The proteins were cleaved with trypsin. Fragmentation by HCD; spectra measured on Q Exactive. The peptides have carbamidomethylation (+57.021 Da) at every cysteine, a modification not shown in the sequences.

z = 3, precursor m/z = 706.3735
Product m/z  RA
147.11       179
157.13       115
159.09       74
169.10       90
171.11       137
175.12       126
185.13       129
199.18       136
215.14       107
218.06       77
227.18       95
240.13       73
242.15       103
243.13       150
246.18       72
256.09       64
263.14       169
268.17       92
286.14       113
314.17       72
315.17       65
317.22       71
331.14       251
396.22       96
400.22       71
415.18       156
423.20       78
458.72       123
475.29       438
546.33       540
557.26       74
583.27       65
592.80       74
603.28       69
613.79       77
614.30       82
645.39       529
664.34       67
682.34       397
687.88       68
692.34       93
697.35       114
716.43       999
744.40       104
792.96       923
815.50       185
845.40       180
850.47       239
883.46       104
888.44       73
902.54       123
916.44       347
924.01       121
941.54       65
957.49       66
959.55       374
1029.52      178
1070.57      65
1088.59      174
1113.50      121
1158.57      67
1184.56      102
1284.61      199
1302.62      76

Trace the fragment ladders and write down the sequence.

The 3+ precursor ion, m/z 706.3735, has neutral mass 2116.099 Da.

y series, read from the C-terminus, beginning at water plus a proton (19.018):
y1 147.11: +128.09 = K
y2 246.18: +99.07 = V
y3 317.22: +71.04 = A
y5 475.29: +158.07 = possibly A + S, or G + T (order not shown)
y6 546.33: +71.04 = A
y7 645.39: +99.06 = V
y8 716.43: +71.04 = A
y9 815.50: +99.07 = V
y10 902.54: +87.04 = S
y11 959.55: +57.01 = G
y12 1088.59: +129.04 = E
Subtract the last y ion from the whole peptide (MH+): 1028.52 = a gap (residues unknown)

b ions: N-terminus first, starting mass one proton (1.007):
b2 171.11: +170.10 = possibly A + V, or G + L/I (order not shown)
b3 286.14: +115.03 = D
b4 415.18: +129.04 = E
b6 583.27: +168.09 = possibly A + P (order not shown)
b7 682.34: +99.07 = V
b8 845.40: +163.06 = Y
b9 916.44: +71.04 = A
b10 1029.52: +113.08 = L/I
b11 1158.57: +129.05 = E
b13 1302.62: +144.05 = possibly G + S (order not shown)

Putting the steps together: (170.10 Da)DE(168.09 Da)VYALEGSVAVA(158.07 Da)AVK. This is not a full sequence. L stands for leucine or isoleucine, which have the same mass.

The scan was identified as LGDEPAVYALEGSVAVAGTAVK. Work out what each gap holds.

The gap of 170.10 is LG, calculated 170.106.
The gap of 168.09 is PA, calculated 168.090.
The gap of 158.07 is GT, calculated 158.069.
Calculated mass 2116.105 Da; observed 2116.099 Da.

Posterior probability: 0.99
Fragment assignments:
y1 147.11
y2 246.18
y3 317.22
y5 475.29
y6 546.33
y7 645.39
y8 716.43
y9 815.50
y10 902.54
y11 959.55
y12 1088.59
b2 171.11
b3 286.14
b4 415.18
b6 583.27
b7 682.34
b8 845.40
b9 916.44
b10 1029.52
b11 1158.57
b13 1302.62
y11-H2O 941.54
b7-H2O 664.34
b13-H2O 1284.61
a9 888.44
internal AL-CO 157.13
internal PA 169.10
internal AL 185.13
internal LE-CO 215.14
internal AVA 242.15
internal LE 243.13
internal VY 263.14
internal PAV 268.17
internal ALE 314.17
internal GSVA 315.17